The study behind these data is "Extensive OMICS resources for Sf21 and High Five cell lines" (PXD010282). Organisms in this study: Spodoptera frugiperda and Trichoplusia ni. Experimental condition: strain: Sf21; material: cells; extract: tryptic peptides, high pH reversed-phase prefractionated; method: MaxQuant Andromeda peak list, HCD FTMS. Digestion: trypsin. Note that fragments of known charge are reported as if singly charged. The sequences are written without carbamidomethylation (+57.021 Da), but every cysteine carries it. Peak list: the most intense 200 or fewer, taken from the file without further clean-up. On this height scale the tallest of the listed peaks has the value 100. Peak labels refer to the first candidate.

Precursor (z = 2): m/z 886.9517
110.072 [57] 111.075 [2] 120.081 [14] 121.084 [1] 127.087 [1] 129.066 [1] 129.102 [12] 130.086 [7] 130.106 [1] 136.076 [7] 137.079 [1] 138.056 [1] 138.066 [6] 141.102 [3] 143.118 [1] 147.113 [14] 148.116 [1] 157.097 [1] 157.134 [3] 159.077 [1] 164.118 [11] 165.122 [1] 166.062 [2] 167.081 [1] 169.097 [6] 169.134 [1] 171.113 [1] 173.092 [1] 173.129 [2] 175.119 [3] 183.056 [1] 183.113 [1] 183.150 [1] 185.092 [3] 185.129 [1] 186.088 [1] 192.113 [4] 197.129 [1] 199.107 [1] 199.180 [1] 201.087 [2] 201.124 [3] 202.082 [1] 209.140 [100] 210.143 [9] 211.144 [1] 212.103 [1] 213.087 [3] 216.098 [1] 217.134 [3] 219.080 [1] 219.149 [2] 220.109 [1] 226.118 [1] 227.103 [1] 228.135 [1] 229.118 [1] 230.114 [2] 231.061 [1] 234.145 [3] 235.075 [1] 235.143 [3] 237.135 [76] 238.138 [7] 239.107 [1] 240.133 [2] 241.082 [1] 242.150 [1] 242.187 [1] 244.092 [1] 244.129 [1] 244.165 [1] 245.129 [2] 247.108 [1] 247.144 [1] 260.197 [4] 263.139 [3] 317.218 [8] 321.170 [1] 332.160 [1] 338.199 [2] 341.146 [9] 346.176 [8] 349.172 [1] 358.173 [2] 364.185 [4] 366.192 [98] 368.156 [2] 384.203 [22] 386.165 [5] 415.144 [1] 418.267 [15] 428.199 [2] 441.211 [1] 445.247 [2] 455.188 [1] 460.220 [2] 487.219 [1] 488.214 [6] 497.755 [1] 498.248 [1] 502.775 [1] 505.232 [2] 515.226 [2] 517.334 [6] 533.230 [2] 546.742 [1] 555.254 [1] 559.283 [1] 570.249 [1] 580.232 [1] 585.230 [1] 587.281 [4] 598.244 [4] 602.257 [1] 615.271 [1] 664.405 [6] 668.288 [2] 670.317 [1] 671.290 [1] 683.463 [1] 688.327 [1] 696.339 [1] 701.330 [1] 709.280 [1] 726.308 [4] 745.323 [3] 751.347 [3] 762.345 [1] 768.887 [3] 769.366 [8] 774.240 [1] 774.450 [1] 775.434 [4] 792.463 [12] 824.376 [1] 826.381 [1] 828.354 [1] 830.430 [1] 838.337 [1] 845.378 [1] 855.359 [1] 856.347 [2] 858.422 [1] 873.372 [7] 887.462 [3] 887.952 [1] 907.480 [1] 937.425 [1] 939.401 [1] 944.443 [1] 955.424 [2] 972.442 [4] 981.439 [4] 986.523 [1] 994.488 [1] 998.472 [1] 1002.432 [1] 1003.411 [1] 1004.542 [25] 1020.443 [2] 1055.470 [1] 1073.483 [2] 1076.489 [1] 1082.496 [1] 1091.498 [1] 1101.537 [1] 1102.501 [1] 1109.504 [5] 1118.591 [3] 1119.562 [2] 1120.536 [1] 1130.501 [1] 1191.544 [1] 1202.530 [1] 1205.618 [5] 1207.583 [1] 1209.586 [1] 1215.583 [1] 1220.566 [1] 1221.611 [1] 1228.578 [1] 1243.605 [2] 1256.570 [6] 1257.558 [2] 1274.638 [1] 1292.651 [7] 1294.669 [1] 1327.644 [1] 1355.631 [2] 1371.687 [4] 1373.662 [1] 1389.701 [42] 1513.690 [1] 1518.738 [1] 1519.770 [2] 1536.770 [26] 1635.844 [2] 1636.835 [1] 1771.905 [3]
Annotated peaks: 147.113 is y1 +K; 260.197 is y2 +L; 317.218 is y3 +G; 418.267 is y4 +T; 517.334 is y5 +V; 664.405 is y6 +F; 792.463 is y7 +Q; 1004.542 is y9 +PD; 502.775 is y9(2+); 1118.591 is y10 +N; 1205.618 is y11 +S; 1292.651 is y12 +S; 1389.701 is y13 +P; 1536.770 is y14 +F; 768.887 is y14(2+); 1635.844 is y15 +V; 237.135 is b2 +HV; 384.203 is b3 +F; 769.366 is b7; 981.439 is b9 +PD; 1109.504 is b10 +Q; 555.254 is b10(2+); 1256.570 is b11 +F; 1355.631 is b12 +V; 129.102 is y1-H2O; 130.086 is y1-NH3; 242.187 is y2-H2O; 774.450 is y7-H2O; 775.434 is y7-NH3; 445.247 is y8-H2O(2+); 986.523 is y9-H2O; 1274.638 is y12-H2O; 1371.687 is y13-H2O; 366.192 is b3-H2O; 751.347 is b7-H2O; 1091.498 is b10-H2O; 546.742 is b10-NH3(2+); 209.140 is a2; 1228.578 is a11; 1327.644 is a12; 143.118 is GL-CO internal; 157.097 is PS-CO internal; 159.077 is TG internal; 167.081 is PS-H2O internal; 171.113 is GL internal; 173.129 is VT-CO internal; 183.113 is VT-H2O internal; 185.092 is PS internal; 201.124 is VT internal; 202.082 is SN internal; 212.103 is NP internal; 213.087 is PD internal; 216.098 is DQ-CO internal; 217.134 is FP-CO internal; 219.149 is VF-CO internal; 244.092 is DQ internal; 245.129 is FP internal; 247.144 is VF internal; 332.160 is FPS internal; 341.146 is PDQ internal; 386.165 is PSSN internal; 455.188 is NPDQ internal; 488.214 is PDQF internal; 587.281 is PDQFV internal; 598.244 is PSSNPD internal; 688.327 is PDQFVT internal; 110.072 is Imm-H; 120.081 is Imm-F; 111.075 is Imm-H M+1; 121.084 is Imm-F M+1; 130.106 is y1-H2O M+1; 148.116 is y1 M+1; 210.143 is a2 M+1; 211.144 is a2 M+2; 238.138 is b2 M+1; 1636.835 is y15 M+1
First choice: HVFPSSNPDQFVTGLK
Match probability: 99%
Mods: none
Bonds covered: 14 of 15
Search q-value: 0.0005
Neutral mass: 1771.889 Da
Order not shown by the fragments: P8-D9